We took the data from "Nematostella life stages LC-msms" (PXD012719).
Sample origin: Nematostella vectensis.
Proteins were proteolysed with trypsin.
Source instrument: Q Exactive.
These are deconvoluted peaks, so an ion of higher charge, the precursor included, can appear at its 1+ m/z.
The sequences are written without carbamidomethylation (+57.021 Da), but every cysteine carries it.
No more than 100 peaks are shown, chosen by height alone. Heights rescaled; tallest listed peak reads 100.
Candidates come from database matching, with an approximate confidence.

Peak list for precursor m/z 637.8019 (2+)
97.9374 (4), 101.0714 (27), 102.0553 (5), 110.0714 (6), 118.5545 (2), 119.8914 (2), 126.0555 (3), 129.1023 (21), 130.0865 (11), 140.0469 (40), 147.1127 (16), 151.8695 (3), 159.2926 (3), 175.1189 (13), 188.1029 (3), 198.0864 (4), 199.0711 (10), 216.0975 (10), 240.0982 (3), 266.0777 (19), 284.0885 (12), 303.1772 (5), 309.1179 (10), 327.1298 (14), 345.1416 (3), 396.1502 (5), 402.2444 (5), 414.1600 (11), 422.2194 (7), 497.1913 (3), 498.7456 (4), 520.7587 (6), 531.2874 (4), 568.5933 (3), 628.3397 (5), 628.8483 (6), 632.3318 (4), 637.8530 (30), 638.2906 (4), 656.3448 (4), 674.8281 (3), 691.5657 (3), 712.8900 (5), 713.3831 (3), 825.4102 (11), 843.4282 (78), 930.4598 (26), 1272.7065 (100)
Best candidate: ESQSPNTEVQR
Confidence: very strong
Mods: none
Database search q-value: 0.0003
Taxon: Nematostella vectensis
Precursor neutral mass: 1273.589 Da
Assignments: imm Q (101.07), a1 (102.06), y1 (175.12), b2-H2O (199.07), y2 (303.18), b3-H2O (327.13), b3 (345.14), y3 (402.24), b4-H2O (414.16), y7++ (422.22), y9-H2O++ (520.76), y4 (531.29), y5 (632.33), y7-H2O (825.41), y7 (843.43), y8 (930.46)